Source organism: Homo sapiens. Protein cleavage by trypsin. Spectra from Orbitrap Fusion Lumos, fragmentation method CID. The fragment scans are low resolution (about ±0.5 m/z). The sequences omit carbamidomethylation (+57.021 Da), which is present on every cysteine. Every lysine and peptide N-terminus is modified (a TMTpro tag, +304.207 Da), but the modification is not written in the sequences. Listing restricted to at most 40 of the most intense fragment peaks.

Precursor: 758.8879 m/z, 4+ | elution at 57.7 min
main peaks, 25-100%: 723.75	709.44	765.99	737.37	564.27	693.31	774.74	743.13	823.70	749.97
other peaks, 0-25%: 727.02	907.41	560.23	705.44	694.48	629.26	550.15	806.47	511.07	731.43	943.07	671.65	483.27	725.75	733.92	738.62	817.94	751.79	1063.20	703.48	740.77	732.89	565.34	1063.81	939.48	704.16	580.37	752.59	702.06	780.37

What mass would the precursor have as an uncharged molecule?
With 1.00728 as the proton mass, (m/z − 1.00728) × 4 = 3031.522 Da.

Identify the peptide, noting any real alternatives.
M[Oxidation]QQENM[Oxidation]KPQEQLTLEPYER
How sure: near certain
Other contenders: none

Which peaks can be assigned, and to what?
564.27 -> y4; 565.34 -> y4 13C; 580.37 -> b2; 693.31 -> y5; 694.48 -> y5 13C; 703.48 -> y11++; 732.89 -> y15+++; 751.79 -> y12++; 765.99 -> b7++; 806.47 -> y6; 907.41 -> y7; 943.07 -> b10++; 1063.81 -> b12++

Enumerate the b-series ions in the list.
b2, b7, b10 and b12.

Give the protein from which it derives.
rRNA 2'-O-methyltransferase fibrillarin (FBL, P22087), residues 286 to 304.

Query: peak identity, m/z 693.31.
m/z 693.31 represents y5, namely the last 5 residues (EPYER), charge 1+.